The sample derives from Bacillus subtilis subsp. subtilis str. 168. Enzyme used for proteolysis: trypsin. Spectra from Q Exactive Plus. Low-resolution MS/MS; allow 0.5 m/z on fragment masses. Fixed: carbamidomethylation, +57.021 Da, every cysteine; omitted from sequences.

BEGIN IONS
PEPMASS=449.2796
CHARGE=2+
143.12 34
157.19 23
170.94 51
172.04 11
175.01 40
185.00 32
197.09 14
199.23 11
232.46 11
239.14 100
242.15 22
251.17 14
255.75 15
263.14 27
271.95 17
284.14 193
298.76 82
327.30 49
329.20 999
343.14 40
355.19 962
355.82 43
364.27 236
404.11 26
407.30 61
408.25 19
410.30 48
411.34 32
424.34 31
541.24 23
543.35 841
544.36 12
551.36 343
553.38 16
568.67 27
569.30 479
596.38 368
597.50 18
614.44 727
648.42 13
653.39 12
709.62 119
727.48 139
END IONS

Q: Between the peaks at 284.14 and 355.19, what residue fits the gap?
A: The gap amounts to 71.05; the matching residue is alanine (A) at residue mass 71.04.

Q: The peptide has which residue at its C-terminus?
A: The residue is arginine (R).

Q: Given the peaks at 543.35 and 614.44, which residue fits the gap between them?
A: With a residue mass of 71.04, alanine (A) matches the gap of 71.09.

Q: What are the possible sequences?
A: GLIATLPGR (confident)

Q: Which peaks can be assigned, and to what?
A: 175.01 y1 | 329.20 y3 | 543.35 y5 | 614.44 y6 | 727.48 y7 | 364.27 y7²⁺ | 170.94 b2 | 284.14 b3 | 355.19 b4 | 569.30 b6 | 157.19 y1-H2O | 298.76 y6-H2O²⁺ | 551.36 b6-H2O | 143.12 a2 | 541.24 a6 | 544.36 y5 13C

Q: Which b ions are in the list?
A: b2, b3, b4 and b6.

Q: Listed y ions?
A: y1, y3, y5, y6 and y7.

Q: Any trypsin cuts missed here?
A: The peptide contains none.